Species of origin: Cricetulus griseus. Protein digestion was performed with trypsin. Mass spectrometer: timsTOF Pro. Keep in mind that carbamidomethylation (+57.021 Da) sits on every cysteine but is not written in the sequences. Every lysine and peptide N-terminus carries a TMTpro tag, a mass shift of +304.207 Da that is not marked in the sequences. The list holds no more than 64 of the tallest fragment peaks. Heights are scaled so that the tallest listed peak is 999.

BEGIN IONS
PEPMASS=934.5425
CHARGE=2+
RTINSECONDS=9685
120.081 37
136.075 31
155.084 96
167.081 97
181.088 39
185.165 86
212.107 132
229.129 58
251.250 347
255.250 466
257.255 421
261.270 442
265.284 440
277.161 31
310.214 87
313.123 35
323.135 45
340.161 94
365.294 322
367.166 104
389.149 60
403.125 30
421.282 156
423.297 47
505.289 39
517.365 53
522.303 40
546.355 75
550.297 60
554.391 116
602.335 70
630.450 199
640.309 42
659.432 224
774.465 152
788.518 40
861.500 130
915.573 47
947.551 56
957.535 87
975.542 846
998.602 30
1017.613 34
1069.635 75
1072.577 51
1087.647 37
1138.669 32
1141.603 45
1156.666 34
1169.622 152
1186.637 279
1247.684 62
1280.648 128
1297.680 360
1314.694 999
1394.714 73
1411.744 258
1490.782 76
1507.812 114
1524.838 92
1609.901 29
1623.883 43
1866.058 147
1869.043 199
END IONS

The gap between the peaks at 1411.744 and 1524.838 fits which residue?
Measured gap 113.094 versus residue mass 113.084: a match to leucine or isoleucine (L/I).

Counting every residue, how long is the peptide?
It has 14 residues.

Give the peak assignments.
y5 554.391, b2 +QL 546.355, b3 +I 659.432, b4 +D 774.465, b5 +S 861.500, b6 +N 975.542, b7 +P 1072.577, b8 +N 1186.637, b9 +Q 1314.694, b10 +P 1411.744, b11 +L 1524.838, b12 +V 1623.883, b6-H2O 957.535, b8-NH3 1169.622, b9-NH3 1297.680, b10-NH3 1394.714, b11-NH3 1507.812, a6 947.551, int(PLV) 310.214, int(PNQ) 340.161, int(PLVI) 423.297, int(PNQPL) 550.297

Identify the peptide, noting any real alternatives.
* QLIDSNPNQPLVIL (99%)